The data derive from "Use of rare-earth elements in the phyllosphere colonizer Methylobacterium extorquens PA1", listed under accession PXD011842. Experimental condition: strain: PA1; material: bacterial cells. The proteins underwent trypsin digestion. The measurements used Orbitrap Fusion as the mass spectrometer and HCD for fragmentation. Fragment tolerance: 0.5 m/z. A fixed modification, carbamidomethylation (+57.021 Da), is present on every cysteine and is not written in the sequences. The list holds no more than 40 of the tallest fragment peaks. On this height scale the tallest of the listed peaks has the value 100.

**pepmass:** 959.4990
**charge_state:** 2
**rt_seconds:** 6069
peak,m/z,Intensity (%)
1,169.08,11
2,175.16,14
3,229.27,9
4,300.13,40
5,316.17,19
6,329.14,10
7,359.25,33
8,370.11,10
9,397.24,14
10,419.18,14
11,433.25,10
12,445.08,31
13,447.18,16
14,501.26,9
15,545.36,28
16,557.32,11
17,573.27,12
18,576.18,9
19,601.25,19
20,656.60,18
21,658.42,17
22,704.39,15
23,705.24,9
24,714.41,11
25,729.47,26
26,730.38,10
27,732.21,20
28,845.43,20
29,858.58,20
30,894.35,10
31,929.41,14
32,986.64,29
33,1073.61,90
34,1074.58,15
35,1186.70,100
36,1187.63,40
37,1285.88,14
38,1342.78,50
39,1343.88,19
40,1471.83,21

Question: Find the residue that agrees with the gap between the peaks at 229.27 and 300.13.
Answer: Gap of 70.86 observed, consistent with residue mass 71.04 for alanine (A).

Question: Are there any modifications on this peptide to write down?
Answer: Modifications to report: none.

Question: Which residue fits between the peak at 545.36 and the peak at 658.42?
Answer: The spacing comes out at 113.06. That corresponds to leucine or isoleucine (L/I), residue mass 113.08.

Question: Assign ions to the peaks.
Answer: y1 +R 175.16, y3 +AI 359.25, y4 +W 545.36, y5 +L 658.42, y6 +A 729.47, y7 +E 858.58, y8 +Q 986.64, y9 +S 1073.61, y10 +L 1186.70, y11 +V 1285.88, y12 +G 1342.78, y13 +E 1471.83, y16^2 +PAF 894.35, b2 +MP 229.27, b3 +A 300.13, b4 +F 447.18, b5 +E 576.18, b8 +GVL 845.43, b7-H2O 714.41, a4 419.18, a7 704.39, y6 13C 730.38, y9 13C 1074.58, y10 13C 1187.63, y12 13C 1343.88

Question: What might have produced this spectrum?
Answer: MPAFEGVLSQEALWAIR
Match confidence: near certain
Alternatives: nothing close

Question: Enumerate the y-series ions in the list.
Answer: y1, y3, y4, y5, y6, y7, y8, y9, y10, y11, y12, y13 and y16.

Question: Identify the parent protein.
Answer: Cytochrome c-550 PedF (BK022_18165, A0A1S1P1L9), residues 115 to 131.